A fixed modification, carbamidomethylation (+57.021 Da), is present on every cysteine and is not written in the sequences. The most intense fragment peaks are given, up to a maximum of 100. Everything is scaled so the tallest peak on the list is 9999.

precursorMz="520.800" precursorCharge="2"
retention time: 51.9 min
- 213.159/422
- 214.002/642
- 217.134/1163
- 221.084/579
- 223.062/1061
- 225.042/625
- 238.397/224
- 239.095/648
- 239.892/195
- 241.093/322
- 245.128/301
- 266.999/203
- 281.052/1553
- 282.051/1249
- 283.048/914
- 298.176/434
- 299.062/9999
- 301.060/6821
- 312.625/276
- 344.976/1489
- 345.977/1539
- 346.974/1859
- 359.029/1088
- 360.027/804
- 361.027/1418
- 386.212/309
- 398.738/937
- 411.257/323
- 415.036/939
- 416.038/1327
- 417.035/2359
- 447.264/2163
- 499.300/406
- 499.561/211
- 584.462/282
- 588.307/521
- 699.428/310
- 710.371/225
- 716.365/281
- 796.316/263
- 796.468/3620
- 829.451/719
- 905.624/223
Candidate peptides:
1. FPPK(lac)IPNR (good)
PTMs: lactylation on K4 | Calculated monoisotopic mass: 1039.5815 Da | Bonds covered: 4 of 7 | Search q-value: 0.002 | Protein match: Cell division cycle protein 27 homolog (CDC27, P30260) | Order not fixed by the main ion series: P3-K4, P6-R8
Annotation: 386.212: y3+, 499.300: y4+, 796.468: y6+, 398.738: y6++, 447.264: y7++, 245.128: b2+, 217.134: a2+

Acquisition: The sample was taken from Homo sapiens. The study asks whether the sirtuins SIRT1 and SIRT3 remove lysine lactylation (Kla) and which proteins they target. Proteins from wild-type, SIRT1 knockout and SIRT3 knockout HepG2 cells were digested, and lactylated or acetylated peptides were enriched with pan-specific antibodies and quantified. The sample was digested using trypsin. The measurements used Q Exactive HF as the mass spectrometer and HCD for fragmentation.